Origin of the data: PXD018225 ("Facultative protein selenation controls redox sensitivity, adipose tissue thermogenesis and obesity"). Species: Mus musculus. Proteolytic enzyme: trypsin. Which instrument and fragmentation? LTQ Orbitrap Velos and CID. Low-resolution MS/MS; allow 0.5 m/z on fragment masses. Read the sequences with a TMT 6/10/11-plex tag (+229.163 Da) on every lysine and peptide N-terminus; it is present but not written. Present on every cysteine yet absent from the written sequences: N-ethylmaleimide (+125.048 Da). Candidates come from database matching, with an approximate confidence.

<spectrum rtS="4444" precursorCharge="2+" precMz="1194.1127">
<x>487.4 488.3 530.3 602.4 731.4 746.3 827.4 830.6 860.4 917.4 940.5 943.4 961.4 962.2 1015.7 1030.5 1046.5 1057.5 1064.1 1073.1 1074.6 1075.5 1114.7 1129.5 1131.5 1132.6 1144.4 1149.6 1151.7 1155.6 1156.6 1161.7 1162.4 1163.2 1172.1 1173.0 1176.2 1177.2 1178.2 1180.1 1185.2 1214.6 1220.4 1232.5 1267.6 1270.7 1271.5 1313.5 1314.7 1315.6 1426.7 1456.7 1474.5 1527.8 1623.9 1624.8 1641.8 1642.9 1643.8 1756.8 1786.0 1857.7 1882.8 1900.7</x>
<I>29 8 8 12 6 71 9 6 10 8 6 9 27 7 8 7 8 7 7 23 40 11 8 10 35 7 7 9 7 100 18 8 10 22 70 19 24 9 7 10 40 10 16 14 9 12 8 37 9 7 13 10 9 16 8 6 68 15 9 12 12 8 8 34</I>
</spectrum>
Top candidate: WNTDNTLGTEIT(-h2o)VEDQLAR
Probability: 0.35
Other contenders: WNTDNTLGTE(-h2o)ITVEDQLAR - 0.30; WNTDNTLGT(-h2o)EITVEDQLAR - 0.20
These differ only in where the modification sits.
Protein's organism: Mus musculus | Observed mass: 2386.211 Da
What each peak is for the first candidate: [(1155.6, "y10"), (746.3, "b4"), (1641.8, "y15"), (1185.2, "precursor-H2O++"), (1074.6, "b7"), (1313.5, "y12"), (1131.5, "b8"), (1900.7, "b15"), (487.4, "y4"), (961.4, "b6"), (1156.6, "y10 13C"), (1527.8, "y14"), (1642.9, "y15 13C"), (1232.5, "b9"), (1426.7, "y13"), (1756.8, "y16"), (602.4, "y5"), (1786.0, "b14"), (1075.5, "b7 13C"), (860.4, "b5"), (1456.7, "b11-H2O"), (1214.6, "b9-H2O"), (943.4, "b6-H2O"), (1474.5, "b11"), (1314.7, "y12 13C"), (1046.5, "a7"), (488.3, "y4 13C"), (1882.8, "b15-H2O"), (530.3, "b2"), (1857.7, "y17"), (1114.7, "b8-NH3"), (1623.9, "y15-H2O"), (962.2, "b6 13C"), (1132.6, "b8 13C"), (1057.5, "b7-NH3"), (731.4, "y6"), (830.6, "y7")]